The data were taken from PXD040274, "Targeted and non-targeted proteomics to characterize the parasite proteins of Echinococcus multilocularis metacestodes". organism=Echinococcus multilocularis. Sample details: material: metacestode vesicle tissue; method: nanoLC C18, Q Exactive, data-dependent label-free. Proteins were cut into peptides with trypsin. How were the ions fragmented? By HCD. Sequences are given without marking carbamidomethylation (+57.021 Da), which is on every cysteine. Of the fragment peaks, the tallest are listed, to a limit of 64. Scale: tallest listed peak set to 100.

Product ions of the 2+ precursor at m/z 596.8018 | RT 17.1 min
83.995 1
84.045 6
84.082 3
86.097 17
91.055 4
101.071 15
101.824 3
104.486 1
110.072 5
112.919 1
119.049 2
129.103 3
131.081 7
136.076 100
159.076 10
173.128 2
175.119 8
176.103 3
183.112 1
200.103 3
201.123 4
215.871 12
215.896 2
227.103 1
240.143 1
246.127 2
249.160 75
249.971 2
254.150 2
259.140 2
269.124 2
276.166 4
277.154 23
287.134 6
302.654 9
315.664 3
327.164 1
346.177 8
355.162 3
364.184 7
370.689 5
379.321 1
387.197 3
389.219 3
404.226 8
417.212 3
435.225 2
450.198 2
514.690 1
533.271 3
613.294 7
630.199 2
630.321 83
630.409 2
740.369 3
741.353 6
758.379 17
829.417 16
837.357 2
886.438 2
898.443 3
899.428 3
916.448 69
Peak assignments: 84.045 -> imm E-18; 86.097 -> imm L/I; 101.071 -> imm Q; 131.081 -> internal SA-28; 136.076 -> imm Y; 159.076 -> internal SA; 173.128 -> internal LS-28; 175.119 -> y1; 183.112 -> internal LS-18; 200.103 -> internal AQ; 201.123 -> internal LS; 227.103 -> internal PE; 249.160 -> a2; 269.124 -> internal SAQ-18; 276.166 -> y2; 277.154 -> b2; 287.134 -> internal SAQ; 315.664 -> y5^2+; 346.177 -> b3-18; 355.162 -> internal QPE; 364.184 -> b3; 370.689 -> y6-18^2+; 387.197 -> y3-17; 404.226 -> y3; 417.212 -> b4-18; 435.225 -> b4; 533.271 -> y4; 613.294 -> y5-17; 630.321 -> y5; 740.369 -> y6-18; 741.353 -> y6-17; 758.379 -> y6; 829.417 -> y7; 898.443 -> y8-18; 899.428 -> b8-18; 916.448 -> y8
Possible sequences:
1. YLSAQPEQTR, 99%
Molecular formula: C51H81N15O18
Precursor error: +0.5 ppm
Intensity explained: 88%
Cleavages seen: 8 of 9
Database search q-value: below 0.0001
Taxon: Echinococcus multilocularis
Observed mass: 1191.589 Da
Stretches of unproven order: Y1-L2